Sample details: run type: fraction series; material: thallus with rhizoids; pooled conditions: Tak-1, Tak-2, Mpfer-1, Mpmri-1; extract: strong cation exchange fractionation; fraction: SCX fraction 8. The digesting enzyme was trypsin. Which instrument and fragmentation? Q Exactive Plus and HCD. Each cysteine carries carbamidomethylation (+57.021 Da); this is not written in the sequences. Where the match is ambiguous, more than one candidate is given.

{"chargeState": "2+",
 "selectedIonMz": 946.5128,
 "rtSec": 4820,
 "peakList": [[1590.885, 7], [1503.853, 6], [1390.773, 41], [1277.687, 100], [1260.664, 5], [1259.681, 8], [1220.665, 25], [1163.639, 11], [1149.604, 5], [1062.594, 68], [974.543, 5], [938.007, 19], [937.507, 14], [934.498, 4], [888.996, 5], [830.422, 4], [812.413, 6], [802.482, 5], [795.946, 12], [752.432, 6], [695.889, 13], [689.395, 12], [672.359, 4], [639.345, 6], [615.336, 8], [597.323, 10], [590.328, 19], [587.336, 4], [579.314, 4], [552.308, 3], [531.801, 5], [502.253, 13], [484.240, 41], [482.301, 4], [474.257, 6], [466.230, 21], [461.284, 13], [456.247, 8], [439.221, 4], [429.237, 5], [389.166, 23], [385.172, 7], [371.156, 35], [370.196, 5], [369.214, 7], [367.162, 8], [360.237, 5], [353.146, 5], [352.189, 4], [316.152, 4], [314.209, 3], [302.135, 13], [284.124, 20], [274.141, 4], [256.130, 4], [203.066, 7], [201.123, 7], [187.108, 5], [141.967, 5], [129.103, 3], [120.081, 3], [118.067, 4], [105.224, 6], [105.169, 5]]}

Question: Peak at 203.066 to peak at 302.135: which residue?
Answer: The two peaks differ by 99.069; this matches valine (V), residue mass 99.068.

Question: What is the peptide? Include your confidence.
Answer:
1) DSVSLLGGTPYLVETGRK [99%]

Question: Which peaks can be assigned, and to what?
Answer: y(3) at 360.237, y(4) at 461.284, y(5) at 590.328, y(6) at 689.395, y(7) at 802.482, y(9) at 1062.594, y(9)^2 at 531.801, y(10) at 1163.639, y(11) at 1220.665, y(12) at 1277.687, y(12)^2 at 639.345, y(13) at 1390.773, y(13)^2 at 695.889, y(14) at 1503.853, y(14)^2 at 752.432, y(15) at 1590.885, y(15)^2 at 795.946, y(17)^2 at 888.996, b(2) at 203.066, b(3) at 302.135, b(4) at 389.166, b(5) at 502.253, b(6) at 615.336, b(7) at 672.359, b(9) at 830.422, y(1)-18 at 129.103, y(12)-18 at 1259.681, y(12)-17 at 1260.664, b(3)-18 at 284.124, b(4)-18 at 371.156, b(5)-18 at 484.240, b(6)-18 at 597.323, b(9)-18 at 812.413, a(3) at 274.141, a(5) at 474.257, parent-18^2 at 937.507, parent-17^2 at 938.007, internal SV at 187.108, internal SL at 201.123, internal GTP at 256.130, internal SLL at 314.209

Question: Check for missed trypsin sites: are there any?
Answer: Missed cleavages: 1; C-terminal to R17.

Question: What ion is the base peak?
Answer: The annotation at m/z 1277.687 is y(12), which stands for the last 12 residues (GGTPYLVETGRK), charge 1+.

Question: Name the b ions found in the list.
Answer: b2, b3, b4, b5, b6, b7 and b9.

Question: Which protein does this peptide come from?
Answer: Peroxidase (AXG93_4510s1230, A0A176WDZ9), residues 139 to 156.